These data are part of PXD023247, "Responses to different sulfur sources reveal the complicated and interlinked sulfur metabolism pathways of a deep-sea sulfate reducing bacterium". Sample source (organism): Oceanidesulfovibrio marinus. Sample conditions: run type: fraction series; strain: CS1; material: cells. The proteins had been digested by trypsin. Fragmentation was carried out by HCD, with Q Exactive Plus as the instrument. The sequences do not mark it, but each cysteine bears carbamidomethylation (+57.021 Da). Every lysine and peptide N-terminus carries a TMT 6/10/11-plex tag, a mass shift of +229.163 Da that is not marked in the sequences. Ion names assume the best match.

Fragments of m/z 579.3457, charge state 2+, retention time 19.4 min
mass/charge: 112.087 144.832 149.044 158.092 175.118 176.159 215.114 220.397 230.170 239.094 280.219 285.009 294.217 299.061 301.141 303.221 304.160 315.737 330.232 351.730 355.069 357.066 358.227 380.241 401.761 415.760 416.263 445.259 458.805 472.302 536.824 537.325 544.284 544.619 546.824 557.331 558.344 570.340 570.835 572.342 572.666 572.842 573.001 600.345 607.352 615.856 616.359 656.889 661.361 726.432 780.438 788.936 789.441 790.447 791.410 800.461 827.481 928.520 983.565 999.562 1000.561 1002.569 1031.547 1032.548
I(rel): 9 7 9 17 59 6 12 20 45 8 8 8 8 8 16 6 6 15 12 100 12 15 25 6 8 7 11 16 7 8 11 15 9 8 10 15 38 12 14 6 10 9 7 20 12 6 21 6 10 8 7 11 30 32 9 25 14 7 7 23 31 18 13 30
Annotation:
y1: 175.118
y6: 600.345
y8: 800.461
b1: 358.227
b2: 445.259
b3: 558.344
b5: 726.432
b6: 827.481
b8: 983.565
y1-NH3: 158.092
y2-NH3: 215.114
a1: 330.232
p-H2O^2: 570.340
p-NH3^2: 570.835
immonium R-NH3: 112.087
tag ion: 230.170
Assignment: QSLPATVGR
Reliability: very high, 99%
Monoisotopic mass: 1156.6767 Da; Precursor mass error: +0.1 ppm; Matched intensity: 34%; Taxon: Oceanidesulfovibrio marinus; Observed mass: 1156.677 Da; Stretches of unproven order: P4-A5, V7-G8